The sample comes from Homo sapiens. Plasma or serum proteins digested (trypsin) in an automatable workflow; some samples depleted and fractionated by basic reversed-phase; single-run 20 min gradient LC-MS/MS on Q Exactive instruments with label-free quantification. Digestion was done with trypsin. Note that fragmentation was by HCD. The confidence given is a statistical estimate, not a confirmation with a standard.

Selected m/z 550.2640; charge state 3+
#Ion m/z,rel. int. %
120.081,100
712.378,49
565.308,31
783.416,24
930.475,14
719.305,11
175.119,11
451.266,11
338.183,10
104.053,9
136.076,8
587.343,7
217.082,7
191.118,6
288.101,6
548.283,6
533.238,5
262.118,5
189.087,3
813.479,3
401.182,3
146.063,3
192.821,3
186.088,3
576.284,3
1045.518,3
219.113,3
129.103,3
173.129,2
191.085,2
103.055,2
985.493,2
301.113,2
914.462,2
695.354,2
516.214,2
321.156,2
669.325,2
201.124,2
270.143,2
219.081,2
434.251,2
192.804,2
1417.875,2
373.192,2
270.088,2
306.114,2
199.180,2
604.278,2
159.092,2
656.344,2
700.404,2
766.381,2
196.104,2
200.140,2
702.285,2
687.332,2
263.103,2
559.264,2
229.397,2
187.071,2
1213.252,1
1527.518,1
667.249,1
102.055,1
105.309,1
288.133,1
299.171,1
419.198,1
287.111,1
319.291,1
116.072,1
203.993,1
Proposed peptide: MSSINADFAFNLYR
Confidence: 0.99
Explained intensity: 82%
Bond coverage: 12 of 13
Taxon: Homo sapiens
Observed mass: 1647.770 Da
Identified fragments: 175.119 is y1; 338.183 is y2; 451.266 is y3; 565.308 is y4; 712.378 is y5; 783.416 is y6; 930.475 is y7; 1045.518 is y8; 219.081 is b2; 306.114 is b3; 419.198 is b4; 533.238 is b5; 604.278 is b6; 719.305 is b7; 321.156 is y2-NH3; 548.283 is y4-NH3; 695.354 is y5-NH3; 766.381 is y6-NH3; 288.101 is b3-H2O; 401.182 is b4-H2O; 516.214 is b5-NH3; 702.285 is b7-NH3; 191.085 is a2; 576.284 is a6; 173.129 is internal SI-CO; 186.088 is internal NA; 187.071 is internal AD; 191.118 is internal FA-CO; 201.124 is internal SI; 219.113 is internal FA; 262.118 is internal FN; 263.103 is internal DF; 299.171 is internal INA; 301.113 is internal NAD; 104.053 is imm(M); 120.081 is imm(F); 136.076 is imm(Y)